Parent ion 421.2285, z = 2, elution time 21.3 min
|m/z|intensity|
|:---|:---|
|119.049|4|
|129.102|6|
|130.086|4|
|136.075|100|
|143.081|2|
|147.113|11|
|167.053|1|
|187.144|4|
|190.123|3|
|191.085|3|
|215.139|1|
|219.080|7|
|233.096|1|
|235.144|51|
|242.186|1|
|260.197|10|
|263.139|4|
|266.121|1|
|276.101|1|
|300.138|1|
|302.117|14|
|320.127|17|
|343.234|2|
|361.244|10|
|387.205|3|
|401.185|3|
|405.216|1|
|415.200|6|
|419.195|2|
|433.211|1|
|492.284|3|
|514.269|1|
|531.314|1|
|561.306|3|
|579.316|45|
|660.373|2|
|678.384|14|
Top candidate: YVSMTIK 99%
Modified residues: none | Mass error: +1.1 ppm | Intensity explained: 92% | Species: Homo sapiens | Neutral mass: 840.442 Da
Ions assigned:
- y1, 147.113
- y2, 260.197
- y3, 361.244
- y4, 492.284
- y5, 579.316
- y6, 678.384
- b2, 263.139
- y1-H2O, 129.102
- y1-NH3, 130.086
- y2-H2O, 242.186
- y3-H2O, 343.234
- y5-H2O, 561.306
- y6-H2O, 660.373
- a2, 235.144
- internal TI-CO, 187.144
- internal SM-CO, 191.085
- internal TI, 215.139
- internal SM, 219.080
- internal MT, 233.096
- internal SMT-H2O, 302.117
- internal SMT, 320.127
- internal VSMT, 419.195
- internal SMTI, 433.211
- Imm-Y, 136.075

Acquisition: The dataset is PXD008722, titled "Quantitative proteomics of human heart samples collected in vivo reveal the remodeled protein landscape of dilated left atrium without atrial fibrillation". The specimen is from Homo sapiens. Digestion protease: trypsin. Fragmentation was carried out by HCD, with Q Exactive as the instrument.